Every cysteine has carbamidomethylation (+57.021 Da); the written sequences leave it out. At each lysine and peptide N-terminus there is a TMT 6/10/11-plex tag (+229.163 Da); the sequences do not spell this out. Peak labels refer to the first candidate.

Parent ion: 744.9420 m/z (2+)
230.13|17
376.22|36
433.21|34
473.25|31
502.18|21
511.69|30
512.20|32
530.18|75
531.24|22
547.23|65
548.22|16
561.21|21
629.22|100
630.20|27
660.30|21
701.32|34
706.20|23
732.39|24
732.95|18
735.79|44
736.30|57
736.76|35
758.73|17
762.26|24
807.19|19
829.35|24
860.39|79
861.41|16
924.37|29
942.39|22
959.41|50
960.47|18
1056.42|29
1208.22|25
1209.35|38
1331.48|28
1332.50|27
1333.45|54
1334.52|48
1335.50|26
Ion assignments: y(1) at 376.22 | y(2) at 433.21 | a(3) at 502.18 | b(3)-H2O at 512.20 | b(3) at 530.18 | b(3) M+1 at 531.24 | y(3) at 547.23 | y(3) M+1 at 548.22 | b(4) at 629.22 | b(4) M+1 at 630.20 | y(4) at 660.30 | prec-H2O++ at 736.30 | b(6) at 829.35 | y(6) at 860.39 | y(6) M+1 at 861.41 | b(7)-H2O at 924.37 | b(7) at 942.39 | y(7) at 959.41 | y(7) M+1 at 960.47 | b(8) at 1056.42
What it could be:
- GNEVLSINGK, 0.99
Mods: only the fixed ones
Chemical formula: C59[13C]8H115N15[15N]2O20
Calculated mass: 1487.8713 Da
Mass error: -1.3 ppm
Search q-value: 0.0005
Measured neutral mass: 1487.869 Da
Order not fixed by the main ion series: G1-E3, L5-S6

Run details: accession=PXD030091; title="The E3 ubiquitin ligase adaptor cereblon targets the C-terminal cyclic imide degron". Species listed for the study: Homo sapiens and Bos taurus. Proteolysis was carried out with trypsin. The instrument was Orbitrap Fusion Lumos, and the fragmentation method was CID. Low-resolution MS/MS; allow 0.5 m/z on fragment masses.